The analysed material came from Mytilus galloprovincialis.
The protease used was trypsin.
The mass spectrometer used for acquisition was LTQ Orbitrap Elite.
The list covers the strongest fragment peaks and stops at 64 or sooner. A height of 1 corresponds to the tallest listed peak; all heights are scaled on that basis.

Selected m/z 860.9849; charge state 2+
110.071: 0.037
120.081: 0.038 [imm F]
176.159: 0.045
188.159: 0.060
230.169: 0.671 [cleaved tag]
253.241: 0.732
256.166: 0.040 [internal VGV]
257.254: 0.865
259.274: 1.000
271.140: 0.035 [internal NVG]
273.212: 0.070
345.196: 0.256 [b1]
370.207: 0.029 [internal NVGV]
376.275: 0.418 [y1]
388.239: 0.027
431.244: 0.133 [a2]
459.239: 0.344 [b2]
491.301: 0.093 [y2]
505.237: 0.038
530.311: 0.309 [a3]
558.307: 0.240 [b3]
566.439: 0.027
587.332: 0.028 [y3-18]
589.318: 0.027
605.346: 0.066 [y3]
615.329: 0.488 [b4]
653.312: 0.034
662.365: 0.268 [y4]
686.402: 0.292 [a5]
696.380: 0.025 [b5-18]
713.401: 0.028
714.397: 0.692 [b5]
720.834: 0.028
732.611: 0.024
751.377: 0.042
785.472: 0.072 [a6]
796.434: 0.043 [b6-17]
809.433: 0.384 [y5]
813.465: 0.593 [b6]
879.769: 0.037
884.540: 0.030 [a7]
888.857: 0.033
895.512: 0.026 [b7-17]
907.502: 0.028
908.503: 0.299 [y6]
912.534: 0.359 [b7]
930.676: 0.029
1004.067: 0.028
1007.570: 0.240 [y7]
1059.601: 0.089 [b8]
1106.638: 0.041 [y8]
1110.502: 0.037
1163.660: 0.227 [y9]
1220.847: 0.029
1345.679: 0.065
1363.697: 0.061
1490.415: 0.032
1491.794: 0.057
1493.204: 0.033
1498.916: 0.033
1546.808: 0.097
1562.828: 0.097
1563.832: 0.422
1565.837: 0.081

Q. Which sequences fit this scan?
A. (+229.16)-DNVGVVVFGNDK(+229.16), 0.99

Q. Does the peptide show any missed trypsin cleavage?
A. Missed sites: 0.

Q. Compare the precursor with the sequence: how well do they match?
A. Calculation gives m/z 860.9853, hence an error of -0.5 ppm.